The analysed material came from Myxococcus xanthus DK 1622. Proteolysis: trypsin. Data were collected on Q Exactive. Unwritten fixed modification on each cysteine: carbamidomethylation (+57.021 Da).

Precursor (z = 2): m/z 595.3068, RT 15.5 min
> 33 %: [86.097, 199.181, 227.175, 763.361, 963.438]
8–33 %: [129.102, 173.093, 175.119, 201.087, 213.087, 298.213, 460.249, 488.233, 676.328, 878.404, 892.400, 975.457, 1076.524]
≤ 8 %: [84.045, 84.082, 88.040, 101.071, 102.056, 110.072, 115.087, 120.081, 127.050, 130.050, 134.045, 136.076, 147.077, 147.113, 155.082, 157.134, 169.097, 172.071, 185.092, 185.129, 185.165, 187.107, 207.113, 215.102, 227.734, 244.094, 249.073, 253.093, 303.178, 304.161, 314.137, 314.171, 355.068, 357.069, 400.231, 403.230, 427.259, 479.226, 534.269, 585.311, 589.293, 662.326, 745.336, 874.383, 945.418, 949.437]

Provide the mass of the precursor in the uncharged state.
Take the m/z, subtract 1.00728, multiply what remains by 2, and you get 1188.599 Da.

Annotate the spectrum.
- 175.119: y1
- 304.161: y2
- 403.230: y3
- 460.249: y4
- 589.293: y5
- 676.328: y6
- 763.361: y7
- 892.400: y8
- 963.438: y9
- 1076.524: y10
- 227.175: b2
- 298.213: b3
- 427.259: b4
- 874.383: y8-H2O
- 199.181: a2
- 157.134: internal-LA-CO
- 173.093: internal-AE-CO
- 185.129: internal-LA
- 201.087: internal-AE
- 314.171: internal-LAE
- 84.045: imm(E-H2O)
- 86.097: imm(L/I)
- 102.056: imm(E)

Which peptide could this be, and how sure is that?
LLAESSEGVER (high, 99%)
Probable second peptide in the scan: VDPDTQMVER (2+), giving b2 215.102, y4 534.269, y5 662.326, y7 878.404, y8 975.457